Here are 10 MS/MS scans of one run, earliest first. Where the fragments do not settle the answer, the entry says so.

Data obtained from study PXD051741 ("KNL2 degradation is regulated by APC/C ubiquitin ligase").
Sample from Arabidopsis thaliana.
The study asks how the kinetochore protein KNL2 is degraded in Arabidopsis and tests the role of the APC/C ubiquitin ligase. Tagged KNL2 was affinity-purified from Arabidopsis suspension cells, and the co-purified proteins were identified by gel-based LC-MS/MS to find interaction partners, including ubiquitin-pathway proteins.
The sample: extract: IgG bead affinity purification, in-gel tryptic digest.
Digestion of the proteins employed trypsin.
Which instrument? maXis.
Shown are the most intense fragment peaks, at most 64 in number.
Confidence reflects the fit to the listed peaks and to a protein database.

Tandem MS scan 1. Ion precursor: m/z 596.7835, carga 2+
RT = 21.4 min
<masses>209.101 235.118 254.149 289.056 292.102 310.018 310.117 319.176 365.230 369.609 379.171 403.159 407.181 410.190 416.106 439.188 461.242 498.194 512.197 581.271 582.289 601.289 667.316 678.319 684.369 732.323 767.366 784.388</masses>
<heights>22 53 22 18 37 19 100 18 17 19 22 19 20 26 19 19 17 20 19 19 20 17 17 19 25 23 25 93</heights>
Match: GDHVWHTANR, probability 0.45
What each peak is: {"461.242": "y4", "784.388": "y6", "310.117": "b3", "732.323": "b6", "581.271": "y5-NH3", "767.366": "y6-NH3", "292.102": "b3-H2O"}

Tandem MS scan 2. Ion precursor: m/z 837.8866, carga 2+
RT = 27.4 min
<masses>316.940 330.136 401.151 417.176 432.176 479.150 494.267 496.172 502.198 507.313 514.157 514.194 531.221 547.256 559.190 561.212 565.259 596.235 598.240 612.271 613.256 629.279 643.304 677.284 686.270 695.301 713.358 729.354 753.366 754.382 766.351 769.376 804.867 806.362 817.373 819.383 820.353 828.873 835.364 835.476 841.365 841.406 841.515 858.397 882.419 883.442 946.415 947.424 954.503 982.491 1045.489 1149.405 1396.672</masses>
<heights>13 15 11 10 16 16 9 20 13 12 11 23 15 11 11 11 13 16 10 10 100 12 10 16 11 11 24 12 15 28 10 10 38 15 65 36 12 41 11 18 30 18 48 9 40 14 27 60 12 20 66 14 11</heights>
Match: QSNSNVVEPM(+15.99)NHFR, probability 0.98
Error: +0.4 ppm; Residues the ladder does not order: Q1-N3, P9-H12, F13-R14
What each peak is: {"817.373": "y6", "946.415": "y7", "1045.489": "y8", "330.136": "b3", "417.176": "b4", "531.221": "b5", "729.354": "b7", "858.397": "b8", "677.284": "b12^2", "882.419": "y7-CH4SO", "514.194": "b5-NH3", "612.271": "b6-H2O", "613.256": "b6-NH3", "841.365": "b8-NH3", "828.873": "prec-H2O^2"}

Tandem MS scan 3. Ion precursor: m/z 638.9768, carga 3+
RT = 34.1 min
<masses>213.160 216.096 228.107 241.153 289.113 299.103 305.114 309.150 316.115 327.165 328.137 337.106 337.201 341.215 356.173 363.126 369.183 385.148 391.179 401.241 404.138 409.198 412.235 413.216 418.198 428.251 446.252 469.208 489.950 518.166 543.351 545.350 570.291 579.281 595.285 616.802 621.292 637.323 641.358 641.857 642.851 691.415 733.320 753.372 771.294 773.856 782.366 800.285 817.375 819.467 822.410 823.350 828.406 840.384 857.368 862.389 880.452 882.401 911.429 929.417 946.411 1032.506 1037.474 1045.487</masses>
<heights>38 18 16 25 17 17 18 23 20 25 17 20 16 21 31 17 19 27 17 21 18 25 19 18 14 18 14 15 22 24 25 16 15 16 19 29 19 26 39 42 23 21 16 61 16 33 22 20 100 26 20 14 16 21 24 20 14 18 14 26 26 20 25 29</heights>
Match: (+26.02)-TLQSNSNVVEPM(+15.99)NHFR, probability 0.35
What each peak is: {"817.375": "y6", "409.198": "y6^2", "946.411": "y7", "1045.487": "y8", "773.856": "y13^2", "241.153": "b2", "570.291": "b5", "753.372": "y6-CH4SO", "621.292": "y10-NH3^2", "862.389": "b15-NH3^2", "213.160": "a2", "341.215": "a3", "289.113": "internal SNS"}

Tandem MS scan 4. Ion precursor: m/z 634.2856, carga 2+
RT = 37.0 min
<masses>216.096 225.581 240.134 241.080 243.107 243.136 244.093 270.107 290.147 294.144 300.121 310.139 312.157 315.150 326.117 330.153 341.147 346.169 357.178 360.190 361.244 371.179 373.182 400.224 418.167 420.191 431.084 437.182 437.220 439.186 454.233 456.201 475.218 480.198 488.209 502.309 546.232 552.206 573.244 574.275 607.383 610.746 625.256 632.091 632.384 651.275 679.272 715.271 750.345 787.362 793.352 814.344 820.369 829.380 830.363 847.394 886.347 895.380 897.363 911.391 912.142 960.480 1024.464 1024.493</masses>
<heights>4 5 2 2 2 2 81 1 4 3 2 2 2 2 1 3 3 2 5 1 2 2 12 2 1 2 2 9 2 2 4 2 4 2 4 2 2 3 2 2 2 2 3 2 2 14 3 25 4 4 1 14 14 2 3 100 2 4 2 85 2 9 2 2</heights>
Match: N(+0.98)QIPVYDM(+15.99)DR, probability 0.70 or NQ(+0.98)IPVYDM(+15.99)DR, probability 0.25
What each peak is under the best match: {"290.147": "y2", "437.182": "y3", "552.206": "y4", "715.271": "y5", "814.344": "y6", "911.391": "y7", "456.201": "y7^2", "1024.464": "y8", "244.093": "b2", "357.178": "b3", "454.233": "b4", "373.182": "y3-CH4SO", "488.209": "y4-CH4SO", "651.275": "y5-CH4SO", "750.345": "y6-CH4SO", "847.394": "y7-CH4SO", "960.480": "y8-CH4SO", "216.096": "a2", "360.190": "internal PVY", "475.218": "internal PVYD"}

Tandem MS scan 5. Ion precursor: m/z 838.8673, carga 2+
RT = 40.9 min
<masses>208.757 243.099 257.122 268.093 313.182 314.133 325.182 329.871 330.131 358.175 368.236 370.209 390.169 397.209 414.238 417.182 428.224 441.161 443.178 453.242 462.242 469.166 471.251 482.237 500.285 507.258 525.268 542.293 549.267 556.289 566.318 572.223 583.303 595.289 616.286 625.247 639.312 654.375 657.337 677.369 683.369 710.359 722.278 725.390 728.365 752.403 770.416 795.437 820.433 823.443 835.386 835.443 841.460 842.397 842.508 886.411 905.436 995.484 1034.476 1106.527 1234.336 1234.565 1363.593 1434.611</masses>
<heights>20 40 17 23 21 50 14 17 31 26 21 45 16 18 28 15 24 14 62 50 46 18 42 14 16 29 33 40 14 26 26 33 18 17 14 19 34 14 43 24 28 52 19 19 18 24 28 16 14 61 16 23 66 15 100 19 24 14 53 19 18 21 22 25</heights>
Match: (+26.02)-SEAEEAEENLSWEK, probability 0.85
Error: -0.8 ppm; Residues the ladder does not order: S1-E2, E8-L10, W12-K14
What each peak is: {"462.242": "y3", "549.267": "y4", "905.436": "y7", "1034.476": "y8", "1234.565": "y10", "1363.593": "y11", "1434.611": "y12", "243.099": "b2", "314.133": "b3", "443.178": "b4", "572.223": "b5", "625.247": "b6-H2O", "330.131": "internal EAE"}

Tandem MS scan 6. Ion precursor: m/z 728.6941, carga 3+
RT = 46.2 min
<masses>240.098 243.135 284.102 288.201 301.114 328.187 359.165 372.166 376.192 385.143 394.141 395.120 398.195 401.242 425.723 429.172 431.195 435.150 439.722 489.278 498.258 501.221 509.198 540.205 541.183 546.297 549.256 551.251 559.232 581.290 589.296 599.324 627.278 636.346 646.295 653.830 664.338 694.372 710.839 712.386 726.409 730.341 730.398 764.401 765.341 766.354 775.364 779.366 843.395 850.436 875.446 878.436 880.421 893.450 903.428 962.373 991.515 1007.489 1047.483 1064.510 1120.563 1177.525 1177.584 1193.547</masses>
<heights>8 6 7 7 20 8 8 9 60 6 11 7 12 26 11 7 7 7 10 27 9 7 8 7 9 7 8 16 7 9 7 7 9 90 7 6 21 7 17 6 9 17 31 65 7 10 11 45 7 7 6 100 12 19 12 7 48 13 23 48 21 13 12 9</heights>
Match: none found

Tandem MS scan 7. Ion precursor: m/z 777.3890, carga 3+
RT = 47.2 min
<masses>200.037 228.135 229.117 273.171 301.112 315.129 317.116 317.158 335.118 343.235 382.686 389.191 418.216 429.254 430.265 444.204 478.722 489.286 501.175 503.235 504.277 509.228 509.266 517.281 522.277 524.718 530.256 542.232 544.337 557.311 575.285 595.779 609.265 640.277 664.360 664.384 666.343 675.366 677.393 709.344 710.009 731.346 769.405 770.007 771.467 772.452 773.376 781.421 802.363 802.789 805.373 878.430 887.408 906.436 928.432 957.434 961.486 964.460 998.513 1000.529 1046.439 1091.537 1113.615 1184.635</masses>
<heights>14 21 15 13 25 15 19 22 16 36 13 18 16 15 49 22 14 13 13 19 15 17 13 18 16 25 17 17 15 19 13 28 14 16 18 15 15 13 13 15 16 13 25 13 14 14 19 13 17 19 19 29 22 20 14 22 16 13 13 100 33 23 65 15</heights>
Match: SNDVEKDVC(+57.02)VAINN(+0.98)EVISPVK, probability 0.40 or SNDVEKDVC(+57.02)VAIN(+0.98)NEVISPVK, probability 0.30
What each peak is under the best match: {"343.235": "y3", "430.265": "y4", "771.467": "y7", "1000.529": "y9", "1113.615": "y10", "557.311": "y10^2", "1184.635": "y11", "317.116": "b3", "887.408": "b8", "444.204": "b8^2", "609.265": "b11^2", "998.513": "y18-H2O^2"}

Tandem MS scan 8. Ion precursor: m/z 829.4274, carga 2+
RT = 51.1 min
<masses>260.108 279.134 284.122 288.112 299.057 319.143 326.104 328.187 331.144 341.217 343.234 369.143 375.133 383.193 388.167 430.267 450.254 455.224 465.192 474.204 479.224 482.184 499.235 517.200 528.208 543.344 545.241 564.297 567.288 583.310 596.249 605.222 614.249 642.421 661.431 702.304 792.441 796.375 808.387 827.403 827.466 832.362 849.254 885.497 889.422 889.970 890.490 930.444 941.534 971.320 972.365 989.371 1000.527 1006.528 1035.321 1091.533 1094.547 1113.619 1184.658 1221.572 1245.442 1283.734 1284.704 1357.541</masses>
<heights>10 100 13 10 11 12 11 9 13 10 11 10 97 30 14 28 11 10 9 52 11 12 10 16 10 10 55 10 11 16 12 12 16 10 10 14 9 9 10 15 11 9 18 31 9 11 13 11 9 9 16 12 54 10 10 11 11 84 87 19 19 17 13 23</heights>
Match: DVC(+57.02)VAIN(+0.98)NEVISPVK, probability 0.95
Error: +0.6 ppm; Residues the ladder does not order: D1-C3, N8-E9, V10-I11, P13-K15
What each peak is: {"343.234": "y3", "430.267": "y4", "642.421": "y6", "885.497": "y8", "1000.527": "y9", "1113.619": "y10", "1184.658": "y11", "1283.734": "y12", "375.133": "b3", "474.204": "b4", "545.241": "b5", "260.108": "internal VC(+57.02)", "331.144": "internal C(+57.02)VA"}

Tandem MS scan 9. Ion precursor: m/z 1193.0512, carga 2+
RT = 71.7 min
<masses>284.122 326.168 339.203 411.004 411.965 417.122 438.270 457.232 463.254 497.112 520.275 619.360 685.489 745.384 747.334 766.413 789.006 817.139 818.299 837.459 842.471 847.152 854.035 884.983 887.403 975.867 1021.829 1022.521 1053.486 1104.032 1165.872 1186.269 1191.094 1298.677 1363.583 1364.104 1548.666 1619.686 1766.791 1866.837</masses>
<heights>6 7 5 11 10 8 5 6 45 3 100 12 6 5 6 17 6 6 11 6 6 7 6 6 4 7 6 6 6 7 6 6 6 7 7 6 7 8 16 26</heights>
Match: DDYSHAEPATYINAAFVGPLAY, probability 0.90
Error: -3.5 ppm; Residues the ladder does not order: D1-E7, P8-T10, Y11-I12, N13-A14, P19-Y22
What each peak is: {"463.254": "y4", "520.275": "y5", "766.413": "y7", "837.459": "y8", "1022.521": "y10", "1298.677": "y12", "818.299": "b7", "1363.583": "b12", "1548.666": "b14", "1619.686": "b15", "1766.791": "b16", "339.203": "internal GPLA"}

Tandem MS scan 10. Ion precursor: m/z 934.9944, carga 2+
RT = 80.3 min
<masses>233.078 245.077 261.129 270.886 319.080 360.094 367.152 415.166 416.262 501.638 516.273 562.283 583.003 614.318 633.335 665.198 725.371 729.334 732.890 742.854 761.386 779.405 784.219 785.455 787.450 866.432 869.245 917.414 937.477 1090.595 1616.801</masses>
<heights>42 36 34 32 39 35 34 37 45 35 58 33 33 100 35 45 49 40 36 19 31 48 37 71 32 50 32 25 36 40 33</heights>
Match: (+26.02)-LLYDTFSAFGVIASNPK, probability 0.40
What each peak is: {"516.273": "y5", "785.455": "y8", "1090.595": "y11", "1616.801": "y15", "416.262": "b3", "779.405": "b6", "866.432": "b7", "937.477": "b8", "614.318": "b5-H2O", "761.386": "b6-H2O"}